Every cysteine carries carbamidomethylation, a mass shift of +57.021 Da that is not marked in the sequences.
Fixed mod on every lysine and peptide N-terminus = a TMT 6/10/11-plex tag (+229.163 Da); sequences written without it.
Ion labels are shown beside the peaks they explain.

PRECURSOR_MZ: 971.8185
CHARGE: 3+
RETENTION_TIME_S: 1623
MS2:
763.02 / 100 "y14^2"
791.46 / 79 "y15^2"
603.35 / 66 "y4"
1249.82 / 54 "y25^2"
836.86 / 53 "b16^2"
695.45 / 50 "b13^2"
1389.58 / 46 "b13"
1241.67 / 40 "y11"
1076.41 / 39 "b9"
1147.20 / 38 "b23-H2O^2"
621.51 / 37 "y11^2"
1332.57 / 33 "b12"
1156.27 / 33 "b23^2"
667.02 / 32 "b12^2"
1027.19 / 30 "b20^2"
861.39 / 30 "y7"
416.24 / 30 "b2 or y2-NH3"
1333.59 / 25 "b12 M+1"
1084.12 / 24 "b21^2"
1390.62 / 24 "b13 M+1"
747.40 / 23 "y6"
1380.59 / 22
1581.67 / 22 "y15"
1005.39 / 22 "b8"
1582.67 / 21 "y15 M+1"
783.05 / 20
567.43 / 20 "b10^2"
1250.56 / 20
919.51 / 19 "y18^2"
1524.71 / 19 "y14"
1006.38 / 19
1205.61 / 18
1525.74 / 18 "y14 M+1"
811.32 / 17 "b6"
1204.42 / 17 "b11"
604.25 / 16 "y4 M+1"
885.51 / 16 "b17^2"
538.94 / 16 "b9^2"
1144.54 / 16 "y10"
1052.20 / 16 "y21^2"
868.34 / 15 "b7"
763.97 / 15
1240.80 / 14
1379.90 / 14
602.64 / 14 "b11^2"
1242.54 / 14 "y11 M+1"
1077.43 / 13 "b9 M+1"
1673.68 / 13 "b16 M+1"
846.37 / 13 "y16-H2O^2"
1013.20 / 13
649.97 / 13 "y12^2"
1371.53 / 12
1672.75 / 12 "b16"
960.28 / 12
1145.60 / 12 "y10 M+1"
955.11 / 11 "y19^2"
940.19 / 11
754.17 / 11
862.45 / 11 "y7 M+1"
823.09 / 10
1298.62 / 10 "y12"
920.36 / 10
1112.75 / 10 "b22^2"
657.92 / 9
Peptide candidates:
* GEP(ox)GPQGHAGAQGP(ox)P(ox)GPP(ox)GINGSP(ox)GGK [leaning, 65%]
* other [doubtful, 35%]
Observed mass: 2912.434 Da

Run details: The sample material stems from Homo sapiens. Cleavage enzyme: trypsin. How were the spectra acquired? On Orbitrap Fusion, using CID. MS2 resolution: low (0.5 m/z tolerance).